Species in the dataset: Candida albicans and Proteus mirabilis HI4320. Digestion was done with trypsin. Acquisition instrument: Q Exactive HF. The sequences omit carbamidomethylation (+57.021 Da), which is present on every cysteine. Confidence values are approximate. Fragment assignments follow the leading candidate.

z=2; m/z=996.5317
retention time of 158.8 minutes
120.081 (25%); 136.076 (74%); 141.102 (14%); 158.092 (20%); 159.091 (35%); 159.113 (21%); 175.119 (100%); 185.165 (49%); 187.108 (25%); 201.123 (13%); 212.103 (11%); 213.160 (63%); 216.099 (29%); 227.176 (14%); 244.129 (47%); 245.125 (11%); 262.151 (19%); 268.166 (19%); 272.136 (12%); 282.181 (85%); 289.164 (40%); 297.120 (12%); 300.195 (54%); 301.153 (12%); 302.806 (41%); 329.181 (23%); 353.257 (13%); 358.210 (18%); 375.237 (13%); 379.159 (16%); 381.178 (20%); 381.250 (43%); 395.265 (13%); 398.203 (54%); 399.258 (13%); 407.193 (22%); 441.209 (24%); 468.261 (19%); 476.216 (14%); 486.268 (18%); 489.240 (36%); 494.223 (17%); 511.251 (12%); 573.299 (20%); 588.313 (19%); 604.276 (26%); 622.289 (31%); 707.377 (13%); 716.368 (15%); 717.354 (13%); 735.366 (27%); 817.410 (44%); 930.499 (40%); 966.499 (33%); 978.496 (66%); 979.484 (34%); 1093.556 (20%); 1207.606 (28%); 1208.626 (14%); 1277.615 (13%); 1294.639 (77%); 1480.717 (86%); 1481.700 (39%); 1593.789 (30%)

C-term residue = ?
Arginine, symbol R.

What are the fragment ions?
immonium Y (136.076); y1-NH3 (158.092); immonium W (159.091); internal-VS-CO (159.113); y1 (175.119); a2 (185.165); internal-VS (187.108); b2 (213.160); y2-NH3 (272.136); b3-H2O (282.181); y2 (289.164); b3 (300.195); internal-TQV (329.181); b4-H2O (381.250); b4 (399.258); internal-SVLW (486.268); y4 (489.240); y5 (588.313); y6 (716.368); y7 (817.410); y8 (930.499); y9 (1093.556); y10 (1207.606); y11-NH3 (1277.615); y11 (1294.639); y12 (1480.717); y13 (1593.789)

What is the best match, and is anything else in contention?
LVSVLWSNYLTQVAENR
Match confidence: confident, 99%